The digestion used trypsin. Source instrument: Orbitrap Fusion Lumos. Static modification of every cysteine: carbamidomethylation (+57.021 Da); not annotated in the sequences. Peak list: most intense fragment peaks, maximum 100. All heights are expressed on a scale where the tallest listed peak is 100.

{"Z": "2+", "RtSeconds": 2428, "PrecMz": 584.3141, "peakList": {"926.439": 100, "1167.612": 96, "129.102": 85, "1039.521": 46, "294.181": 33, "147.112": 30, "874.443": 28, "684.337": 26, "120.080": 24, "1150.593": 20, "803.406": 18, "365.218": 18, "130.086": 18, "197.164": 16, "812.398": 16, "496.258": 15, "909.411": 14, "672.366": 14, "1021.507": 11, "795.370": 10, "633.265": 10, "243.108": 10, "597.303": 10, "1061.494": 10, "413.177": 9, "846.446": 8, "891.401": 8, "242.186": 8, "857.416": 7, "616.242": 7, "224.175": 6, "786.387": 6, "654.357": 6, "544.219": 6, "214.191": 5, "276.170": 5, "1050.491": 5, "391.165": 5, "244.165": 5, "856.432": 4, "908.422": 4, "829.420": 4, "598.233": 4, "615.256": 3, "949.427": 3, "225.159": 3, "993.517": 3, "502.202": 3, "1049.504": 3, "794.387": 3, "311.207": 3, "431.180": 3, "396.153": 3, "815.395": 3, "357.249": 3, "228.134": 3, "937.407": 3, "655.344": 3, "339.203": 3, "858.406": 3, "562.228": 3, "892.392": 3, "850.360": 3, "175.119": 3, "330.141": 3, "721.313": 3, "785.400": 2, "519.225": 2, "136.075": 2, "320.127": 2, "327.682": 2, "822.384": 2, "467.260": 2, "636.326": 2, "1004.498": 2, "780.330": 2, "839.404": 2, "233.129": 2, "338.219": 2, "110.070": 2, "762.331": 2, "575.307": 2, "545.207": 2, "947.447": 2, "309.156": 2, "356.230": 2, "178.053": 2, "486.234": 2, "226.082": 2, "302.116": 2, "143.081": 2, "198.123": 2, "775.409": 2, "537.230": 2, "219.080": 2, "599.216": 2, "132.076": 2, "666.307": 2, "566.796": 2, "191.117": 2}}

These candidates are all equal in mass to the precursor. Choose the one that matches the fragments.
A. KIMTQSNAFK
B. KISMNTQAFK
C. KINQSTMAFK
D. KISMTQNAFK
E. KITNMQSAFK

Option C. Count the b and y ions that match: 9 for A, 10 for B, 15 for C, 10 for D and 9 for E.

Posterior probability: 99%
Peak annotations:
y8 926.439
parent 1167.612
y1-H2O 129.102
y9 1039.521
y2 294.181
y1 147.112
b8 874.443
y6 684.337
imm(F) 120.080
b7 803.406
y3 365.218
y1-NH3 130.086
y7 812.398
y4 496.258
y8-NH3 909.411
b6 672.366
b9 1021.507
y7-NH3 795.370
int(NQ) 243.108
y5 597.303
a8 846.446
b2 242.186
b8-NH3 857.416
b2-H2O 224.175
b7-NH3 786.387
b6-H2O 654.357
a2 214.191
y2-H2O 276.170
int(STMA) 391.165
b8-H2O 856.432
y8-H2O 908.422
b2-NH3 225.159
a9 993.517
y7-H2O 794.387
int(IN) 228.134
b6-NH3 655.344
b3-NH3 339.203
int(NQS) 330.141
b7-H2O 785.400
int(STM) 320.127
b6-H2O++ 327.682
b4-NH3 467.260
b3-H2O 338.219
parent-H2O++ 575.307
b3 356.230
int(STM-H2O) 302.116
a7 775.409